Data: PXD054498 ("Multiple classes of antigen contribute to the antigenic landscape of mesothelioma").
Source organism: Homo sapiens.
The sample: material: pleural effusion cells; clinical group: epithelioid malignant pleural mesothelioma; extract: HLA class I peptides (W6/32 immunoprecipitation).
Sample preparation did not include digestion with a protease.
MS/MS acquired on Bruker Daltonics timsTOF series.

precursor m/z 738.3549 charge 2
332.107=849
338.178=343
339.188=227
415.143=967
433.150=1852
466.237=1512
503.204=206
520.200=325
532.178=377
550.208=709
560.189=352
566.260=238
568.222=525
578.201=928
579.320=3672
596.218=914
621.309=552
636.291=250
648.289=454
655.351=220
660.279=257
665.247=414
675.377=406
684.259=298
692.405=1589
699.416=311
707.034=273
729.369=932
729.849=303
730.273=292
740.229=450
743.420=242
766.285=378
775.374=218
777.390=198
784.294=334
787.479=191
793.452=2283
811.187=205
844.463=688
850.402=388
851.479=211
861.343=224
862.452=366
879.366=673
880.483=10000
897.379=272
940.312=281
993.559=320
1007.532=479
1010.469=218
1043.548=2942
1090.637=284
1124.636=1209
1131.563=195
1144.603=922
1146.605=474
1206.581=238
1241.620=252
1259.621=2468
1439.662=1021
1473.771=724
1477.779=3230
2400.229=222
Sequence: SEDTYSTLLQRY
Chance of being right: 0.99
Other possibilities: none in contention
Modifications: none
Chemical formula: C64H98N16O24
Intensity explained: 65%
From protein: Protein FAM193A (FAM193A, P78312)
Protein's organism: Homo sapiens
Peak identities: 338.18: y2; 466.24: y3; 579.32: y4; 692.41: y5; 793.45: y6; 880.48: y7; 1043.55: y8; 1144.60: y9; 1259.62: y10; 332.11: b3; 433.15: b4; 596.22: b5; 784.29: b7; 897.38: b8; 1010.47: b9; 675.38: y5-NH3; 1241.62: y10-H2O; 621.31: y10-H2O++; 415.14: b4-H2O; 578.20: b5-H2O; 766.29: b7-H2O; 879.37: b8-H2O; 568.22: a5